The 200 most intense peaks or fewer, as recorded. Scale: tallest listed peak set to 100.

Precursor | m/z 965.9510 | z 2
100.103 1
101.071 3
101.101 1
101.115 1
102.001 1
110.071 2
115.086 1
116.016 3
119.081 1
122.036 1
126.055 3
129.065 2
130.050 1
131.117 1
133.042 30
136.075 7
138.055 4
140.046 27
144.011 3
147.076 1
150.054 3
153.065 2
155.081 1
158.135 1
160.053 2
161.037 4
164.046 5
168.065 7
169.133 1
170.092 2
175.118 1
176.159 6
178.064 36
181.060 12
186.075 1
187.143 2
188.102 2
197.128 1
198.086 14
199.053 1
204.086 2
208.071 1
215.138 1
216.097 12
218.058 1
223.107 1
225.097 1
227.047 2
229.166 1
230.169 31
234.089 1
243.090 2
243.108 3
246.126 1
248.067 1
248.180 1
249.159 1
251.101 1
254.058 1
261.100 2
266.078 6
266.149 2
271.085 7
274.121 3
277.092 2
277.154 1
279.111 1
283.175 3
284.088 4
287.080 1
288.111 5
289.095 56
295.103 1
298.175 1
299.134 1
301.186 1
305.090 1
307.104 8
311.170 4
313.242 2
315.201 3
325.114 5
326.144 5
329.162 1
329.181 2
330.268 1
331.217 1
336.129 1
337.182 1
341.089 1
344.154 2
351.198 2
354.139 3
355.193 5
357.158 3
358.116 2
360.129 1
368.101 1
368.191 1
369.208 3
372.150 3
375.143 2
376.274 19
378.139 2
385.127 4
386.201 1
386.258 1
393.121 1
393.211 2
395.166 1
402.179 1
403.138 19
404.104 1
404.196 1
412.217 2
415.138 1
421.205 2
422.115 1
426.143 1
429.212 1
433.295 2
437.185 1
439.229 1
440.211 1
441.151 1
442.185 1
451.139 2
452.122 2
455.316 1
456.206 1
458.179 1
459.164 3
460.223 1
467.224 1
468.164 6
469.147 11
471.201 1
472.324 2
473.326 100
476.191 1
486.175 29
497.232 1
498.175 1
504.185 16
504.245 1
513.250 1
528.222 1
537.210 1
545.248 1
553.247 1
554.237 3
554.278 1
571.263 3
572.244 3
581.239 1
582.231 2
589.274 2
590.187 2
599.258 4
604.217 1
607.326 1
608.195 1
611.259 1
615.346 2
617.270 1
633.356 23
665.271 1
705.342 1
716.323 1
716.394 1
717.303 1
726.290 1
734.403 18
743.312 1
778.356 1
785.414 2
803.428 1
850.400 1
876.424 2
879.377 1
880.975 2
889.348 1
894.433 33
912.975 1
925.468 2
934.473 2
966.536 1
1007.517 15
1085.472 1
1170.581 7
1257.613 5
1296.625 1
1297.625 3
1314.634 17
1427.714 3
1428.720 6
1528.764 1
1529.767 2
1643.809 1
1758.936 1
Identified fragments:
  376.274 y1 +K[TMT6plex]
  473.326 y2 +P
  633.356 y3 +C[Carbamidomethyl]
  734.403 y4 +T
  894.433 y5 +C[Carbamidomethyl]
  1007.517 y6 +I
  1170.581 y7 +Y
  1257.613 y8 +S
  1314.634 y9 +G
  1427.714 y10 +I
  1528.764 y11 +T
  289.095 b2 +C[Carbamidomethyl]Q
  403.138 b3 +N
  504.185 b4 +T
  617.270 b5 +I
  455.316 y2-H2O
  615.346 y3-H2O
  716.394 y4-H2O
  876.424 y5-H2O
  1296.625 y9-H2O
  271.085 b2-H2O
  385.127 b3-H2O
  486.175 b4-H2O
  599.258 b5-H2O
  743.312 b7-H2O
  133.042 a1
  261.100 a2
  375.143 a3
  476.191 a4
  589.274 a5
  187.143 TI-CO internal
  188.102 NT-CO internal
  197.128 TI-H2O internal
  198.086 NT-H2O internal
  215.138 TI internal
  216.097 NT internal
  223.107 SY-CO internal
  243.108 QN internal
  246.126 IC[Carbamidomethyl]-CO internal
  249.159 YI-CO internal
  251.101 SY internal
  274.121 IC[Carbamidomethyl] internal
  277.154 YI internal
  311.170 NTI-H2O internal
  326.144 QNT-H2O internal
  329.181 NTI internal
  344.154 QNT internal
  386.201 NTIG internal
  404.104 C[Carbamidomethyl]TC[Carbamidomethyl]-H2O internal
  421.205 IGSY internal
  422.115 C[Carbamidomethyl]TC[Carbamidomethyl] internal
  437.185 YIC[Carbamidomethyl] internal
  101.071 immonium Q
  136.075 immonium Y
  230.169 intact tag
Assignment: C[Carbamidomethyl]QNTIGSYIC[Carbamidomethyl]TC[Carbamidomethyl]PK[TMT6plex] 0.99
Elemental formula: C77[13C]4H132N21[15N]O26S3
Calculated monoisotopic mass: 1929.8950 Da
Backbone bonds with an ion: 12 of 13
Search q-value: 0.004
Order not shown by the fragments: C1-Q2

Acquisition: This sample is of Nematostella vectensis origin. Recorded for this sample: material: decellularized mesoglea (extracellular matrix). The proteins underwent trypsin digestion. What were the spectra measured on? Q Exactive.